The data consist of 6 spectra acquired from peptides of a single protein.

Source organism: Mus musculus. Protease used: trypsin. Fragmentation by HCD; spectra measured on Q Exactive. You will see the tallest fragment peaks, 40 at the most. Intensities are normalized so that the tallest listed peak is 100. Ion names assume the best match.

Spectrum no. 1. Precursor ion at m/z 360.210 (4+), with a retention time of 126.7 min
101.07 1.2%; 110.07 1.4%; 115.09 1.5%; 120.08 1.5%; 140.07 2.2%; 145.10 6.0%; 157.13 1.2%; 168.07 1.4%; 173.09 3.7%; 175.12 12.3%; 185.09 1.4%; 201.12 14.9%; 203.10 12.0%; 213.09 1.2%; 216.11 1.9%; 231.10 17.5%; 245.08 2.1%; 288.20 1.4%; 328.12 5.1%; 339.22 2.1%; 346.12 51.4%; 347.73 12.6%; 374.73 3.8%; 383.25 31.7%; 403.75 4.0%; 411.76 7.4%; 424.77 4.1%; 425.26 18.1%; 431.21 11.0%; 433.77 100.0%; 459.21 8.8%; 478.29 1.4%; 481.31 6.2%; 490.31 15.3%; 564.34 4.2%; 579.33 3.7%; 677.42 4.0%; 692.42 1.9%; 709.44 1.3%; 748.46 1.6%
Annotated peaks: 175.12 is y1, 288.20 is y2, 425.26 is y3, 347.73 is y5^2+, 383.25 is y6^2+, 433.77 is y7^2+, 490.31 is y8^2+, 231.10 is b2, 346.12 is b3, 459.21 is b4, 564.34 is y4-NH3, 677.42 is y5-NH3, 339.22 is y5-NH3^2+, 748.46 is y6-NH3, 374.73 is y6-NH3^2+, 424.77 is y7-H2O^2+, 481.31 is y8-H2O^2+, 213.09 is b2-H2O, 328.12 is b3-H2O, 203.10 is a2, 431.21 is a4, 145.10 is int(TA-CO), 173.09 is int(TA), 245.08 is int(ED), 478.29 is int(AIRH), 110.07 is Imm-H
Proposed peptide: TEDIITAIRHLR
Confidence: 99%
Also possible: none

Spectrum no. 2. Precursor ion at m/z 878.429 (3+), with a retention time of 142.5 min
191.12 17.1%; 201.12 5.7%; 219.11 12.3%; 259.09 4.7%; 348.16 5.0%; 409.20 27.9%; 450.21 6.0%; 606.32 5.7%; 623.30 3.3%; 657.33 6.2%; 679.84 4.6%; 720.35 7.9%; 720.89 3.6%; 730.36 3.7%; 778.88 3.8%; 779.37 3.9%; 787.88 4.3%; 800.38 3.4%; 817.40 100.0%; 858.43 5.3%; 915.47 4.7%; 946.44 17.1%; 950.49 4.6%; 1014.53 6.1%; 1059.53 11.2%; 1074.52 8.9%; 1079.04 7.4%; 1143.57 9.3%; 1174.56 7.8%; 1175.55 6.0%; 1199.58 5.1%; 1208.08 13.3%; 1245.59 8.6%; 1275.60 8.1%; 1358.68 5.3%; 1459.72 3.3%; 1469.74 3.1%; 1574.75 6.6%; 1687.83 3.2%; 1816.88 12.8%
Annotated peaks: 450.21 is y4, 720.35 is y7, 817.40 is y8, 409.20 is y8^2+, 946.44 is y9, 1059.53 is y10, 1174.56 is y11, 1275.60 is y12, 858.43 is y16^2+, 950.49 is y18^2+, 1079.04 is y20^2+, 1143.57 is y21^2+, 1208.08 is y22^2+, 219.11 is b2, 348.16 is b3, 1074.52 is b9, 1245.59 is b11, 623.30 is b11^2+, 1358.68 is b12, 679.84 is b12^2+, 1459.72 is b13, 730.36 is b13^2+, 1574.75 is b14, 787.88 is b14^2+, 1687.83 is b15, 1816.88 is b16, 800.38 is y8-NH3, 1199.58 is y22-NH3^2+, 778.88 is b14-H2O^2+, 779.37 is b14-NH3^2+, 191.12 is a2, 259.09 is int(EE)
Proposed peptide: AFEEEQALRGNLTDLEPNGVRSGM
Confidence: 99%
Also possible: none

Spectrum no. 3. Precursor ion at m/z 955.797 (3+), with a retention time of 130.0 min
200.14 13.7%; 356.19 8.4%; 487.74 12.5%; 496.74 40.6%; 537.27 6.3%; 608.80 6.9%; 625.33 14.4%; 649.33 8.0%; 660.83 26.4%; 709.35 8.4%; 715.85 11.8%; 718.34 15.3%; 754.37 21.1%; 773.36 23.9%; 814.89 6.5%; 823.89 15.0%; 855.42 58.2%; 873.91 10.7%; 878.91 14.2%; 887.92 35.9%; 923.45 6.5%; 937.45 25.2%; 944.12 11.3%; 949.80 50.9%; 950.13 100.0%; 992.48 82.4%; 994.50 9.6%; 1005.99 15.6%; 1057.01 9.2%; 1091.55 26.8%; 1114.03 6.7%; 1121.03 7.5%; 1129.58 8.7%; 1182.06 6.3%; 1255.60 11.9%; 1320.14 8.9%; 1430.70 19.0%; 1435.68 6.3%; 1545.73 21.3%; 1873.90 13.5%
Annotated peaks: 625.33 is y5, 754.37 is y6, 855.42 is y7, 992.48 is y8, 496.74 is y8^2+, 1091.55 is y9, 660.83 is y11^2+, 1435.68 is y12, 718.34 is y12^2+, 1182.06 is y19^2+, 1255.60 is y20^2+, 356.19 is b3, 608.80 is b9^2+, 1430.70 is b11, 715.85 is b11^2+, 1545.73 is b12, 773.36 is b12^2+, 823.89 is b13^2+, 887.92 is b14^2+, 1873.90 is b15, 937.45 is b15^2+, 1005.99 is b16^2+, 1121.03 is b18^2+, 487.74 is y8-H2O^2+, 537.27 is y9-H2O^2+, 649.33 is b10-H2O^2+, 814.89 is b13-H2O^2+, 878.91 is b14-H2O^2+, 200.14 is a2, 949.80 is precursor-H2O^3+, 950.13 is precursor-NH3^3+
Proposed peptide: NLQFHRFWSVDDTQVHTEYSSLR
Confidence: 99%
Also possible: none

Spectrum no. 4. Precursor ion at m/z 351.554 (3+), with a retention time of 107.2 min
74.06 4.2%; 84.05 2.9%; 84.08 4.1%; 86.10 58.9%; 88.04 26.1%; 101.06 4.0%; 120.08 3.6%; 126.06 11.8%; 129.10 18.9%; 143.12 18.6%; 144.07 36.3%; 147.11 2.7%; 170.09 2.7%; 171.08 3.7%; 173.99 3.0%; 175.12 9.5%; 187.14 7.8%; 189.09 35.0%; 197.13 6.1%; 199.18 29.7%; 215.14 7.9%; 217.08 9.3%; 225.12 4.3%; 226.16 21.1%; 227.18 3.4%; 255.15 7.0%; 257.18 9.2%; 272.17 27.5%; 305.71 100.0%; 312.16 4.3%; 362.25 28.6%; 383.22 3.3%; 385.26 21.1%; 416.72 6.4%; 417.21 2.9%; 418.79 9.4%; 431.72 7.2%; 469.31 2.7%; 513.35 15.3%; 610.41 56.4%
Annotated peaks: 175.12 is y1, 272.17 is y2, 385.26 is y3, 513.35 is y4, 257.18 is y4^2+, 610.41 is y5, 305.71 is y5^2+, 362.25 is y6^2+, 418.79 is y7^2+, 217.08 is b2, 255.15 is y2-NH3, 312.16 is b3-H2O, 88.04 is a1, 189.09 is a2, 187.14 is int(TL-CO), 197.13 is int(TL-H2O), 199.18 is int(LL-CO), 215.14 is int(TL), 226.16 is int(PK), 227.18 is int(LL), 74.06 is Imm-T, 84.08 is Imm-K-NH3, 86.10 is Imm-L/I
Proposed peptide: DTLLPKLPR
Confidence: 99%
Also possible: none

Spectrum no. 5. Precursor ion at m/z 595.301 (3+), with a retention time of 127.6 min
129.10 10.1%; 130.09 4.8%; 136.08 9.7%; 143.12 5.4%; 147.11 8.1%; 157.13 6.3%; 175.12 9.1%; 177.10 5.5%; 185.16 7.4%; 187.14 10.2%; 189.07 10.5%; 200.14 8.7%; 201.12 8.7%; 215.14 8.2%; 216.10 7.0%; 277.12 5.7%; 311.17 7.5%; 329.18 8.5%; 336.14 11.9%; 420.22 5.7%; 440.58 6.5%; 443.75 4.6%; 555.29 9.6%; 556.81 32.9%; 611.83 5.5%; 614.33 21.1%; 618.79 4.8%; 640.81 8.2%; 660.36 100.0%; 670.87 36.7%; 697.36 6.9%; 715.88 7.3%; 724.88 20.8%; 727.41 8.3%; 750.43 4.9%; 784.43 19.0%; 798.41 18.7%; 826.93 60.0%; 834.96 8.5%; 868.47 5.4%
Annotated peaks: 175.12 is y1, 420.22 is y4, 555.29 is y10^2+, 611.83 is y11^2+, 660.36 is y12^2+, 724.88 is y13^2+, 798.41 is y14^2+, 826.93 is y15^2+, 189.07 is b2, 336.14 is b3, 715.88 is y13-H2O^2+, 277.12 is int(FE), 136.08 is Imm-Y
Proposed peptide: MGFEPLAYRGLETGSR
Confidence: 99%
Also possible: none

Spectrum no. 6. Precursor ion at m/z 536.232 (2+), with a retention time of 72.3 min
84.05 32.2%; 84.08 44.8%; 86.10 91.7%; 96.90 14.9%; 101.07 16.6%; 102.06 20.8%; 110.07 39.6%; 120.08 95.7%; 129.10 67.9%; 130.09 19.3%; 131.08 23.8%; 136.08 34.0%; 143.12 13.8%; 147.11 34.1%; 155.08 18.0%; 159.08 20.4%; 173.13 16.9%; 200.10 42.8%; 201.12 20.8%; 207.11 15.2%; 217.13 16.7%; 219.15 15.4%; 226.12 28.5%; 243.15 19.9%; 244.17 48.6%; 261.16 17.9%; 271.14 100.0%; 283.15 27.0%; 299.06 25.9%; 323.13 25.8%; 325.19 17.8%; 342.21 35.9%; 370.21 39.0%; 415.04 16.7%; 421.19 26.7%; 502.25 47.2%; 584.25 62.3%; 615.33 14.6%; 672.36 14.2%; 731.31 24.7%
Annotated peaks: 147.11 is y1, 261.16 is y2, 421.19 is y3, 584.25 is y4, 731.31 is y5, 129.10 is y1-H2O, 130.09 is y1-NH3, 243.15 is y2-H2O, 323.13 is b4-H2O, 84.05 is a1, 155.08 is a2, 226.12 is a3, 84.08 is Imm-K-NH3, 101.07 is Imm-Q, 120.08 is Imm-F, 136.08 is Imm-Y
Proposed peptide: [-17.0265]-QAASFYC[+57.0215]NK
Confidence: 99%
Also possible: none

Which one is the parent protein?
4-hydroxyphenylpyruvate dioxygenase (Hpd, P49429).

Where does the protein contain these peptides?
QAASFYCNK (31-39), MGFEPLAYRGLETGSR (40-55), DTLLPKLPR (167-175), NLQFHRFWSVDDTQVHTEYSSLR (203-225), TEDIITAIRHLR (271-282), AFEEEQALRGNLTDLEPNGVRSGM (370-393).

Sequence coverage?
The protein has 393 residues and they cover 93 of them (24%).